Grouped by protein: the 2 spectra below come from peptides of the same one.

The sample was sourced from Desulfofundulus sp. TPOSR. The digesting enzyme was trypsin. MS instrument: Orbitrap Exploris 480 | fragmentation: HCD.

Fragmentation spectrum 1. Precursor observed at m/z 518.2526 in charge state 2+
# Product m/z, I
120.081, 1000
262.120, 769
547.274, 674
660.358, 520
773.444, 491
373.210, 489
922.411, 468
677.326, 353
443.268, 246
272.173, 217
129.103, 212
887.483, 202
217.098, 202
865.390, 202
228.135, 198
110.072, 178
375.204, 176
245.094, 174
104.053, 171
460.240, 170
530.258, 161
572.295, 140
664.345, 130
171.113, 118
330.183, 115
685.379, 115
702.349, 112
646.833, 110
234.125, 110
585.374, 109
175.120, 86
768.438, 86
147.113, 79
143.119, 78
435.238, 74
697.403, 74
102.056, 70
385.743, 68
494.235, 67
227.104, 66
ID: LGGMFEEPR
Assignment confidence: high
Fragment annotation:
Imm-E	102.056
Imm-M	104.053
Imm-F	120.081
a2	143.119
b2	171.113
y1	175.120
b3	228.135
y2	272.173
y4	530.258
y5	677.326
y7	865.390
y8	922.411
Looks chimeric with: FNLISSPEK/2 at m/z 517.78, with y1 147.113, b2 262.120, y3 373.210, b3 375.204, y4 460.240, y5 547.274, y6 660.358, y7 773.444, y8 887.483

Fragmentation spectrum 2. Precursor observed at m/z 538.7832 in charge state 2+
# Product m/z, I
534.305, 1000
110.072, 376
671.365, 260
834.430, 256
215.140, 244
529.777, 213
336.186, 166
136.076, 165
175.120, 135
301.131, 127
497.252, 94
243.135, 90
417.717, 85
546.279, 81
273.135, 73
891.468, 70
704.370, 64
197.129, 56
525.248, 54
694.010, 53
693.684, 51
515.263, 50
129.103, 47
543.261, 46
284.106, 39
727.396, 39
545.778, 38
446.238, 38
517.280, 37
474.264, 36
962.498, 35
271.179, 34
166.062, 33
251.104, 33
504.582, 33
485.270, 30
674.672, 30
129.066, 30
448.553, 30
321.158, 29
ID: EIYHPVYR
Assignment confidence: high
Fragment annotation:
Imm-H	110.072
Imm-Y	136.076
y1	175.120
internal-PV	197.129
a2	215.140
b2	243.135
internal-YH-28	273.135
internal-YH	301.131
y2-17	321.158
y5^2	336.186
y6^2	417.717
y7^2	474.264
internal-YHPV	497.252
a4	515.263
y4-17	517.280
b4-18	525.248
precursor-18^2	529.777
y4	534.305
b4	543.261
y5	671.365
y6	834.430

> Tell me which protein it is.
Fe-S oxidoreductase (SAMN02745219_00785, A0A1M6CWW4, Desulfofundulus thermosubterraneus).

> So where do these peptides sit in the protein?
EIYHPVYR (78-85), LGGMFEEPR (357-365).

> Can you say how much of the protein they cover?
Residue count: 17 covered of 463 total (4%).